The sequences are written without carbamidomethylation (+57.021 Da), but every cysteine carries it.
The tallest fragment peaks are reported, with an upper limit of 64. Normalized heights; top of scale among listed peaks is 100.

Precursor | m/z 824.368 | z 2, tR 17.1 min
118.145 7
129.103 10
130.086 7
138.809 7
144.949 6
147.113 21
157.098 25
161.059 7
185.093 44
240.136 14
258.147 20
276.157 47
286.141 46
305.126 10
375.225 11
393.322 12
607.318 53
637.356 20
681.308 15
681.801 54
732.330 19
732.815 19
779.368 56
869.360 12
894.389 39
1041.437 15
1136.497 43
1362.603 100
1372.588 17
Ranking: {"SPTPQ(deam)NQDGDTMVEK": "95%"}
PTMs: deamidation on Q5 | Species: Homo sapiens | Precursor neutral mass: 1646.721 Da
Identified fragments:
m/z 1362.603: y_12
m/z 779.368: y_7
m/z 681.801: y_12 2+
m/z 607.318: y_5
m/z 276.157: y_2
m/z 286.141: b_3
m/z 185.093: b_2
m/z 1136.497: y_10
m/z 894.389: y_8
m/z 157.098: a_2
m/z 147.113: y_1
m/z 258.147: a_3
m/z 732.330: y_13 2+
m/z 1372.588: b_13
m/z 869.360: b_8
m/z 375.225: y_3
m/z 129.103: y_1-H2O
m/z 130.086: y_1-NH3

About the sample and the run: organism=Homo sapiens. The digestion used trypsin. Peptides were fragmented with HCD.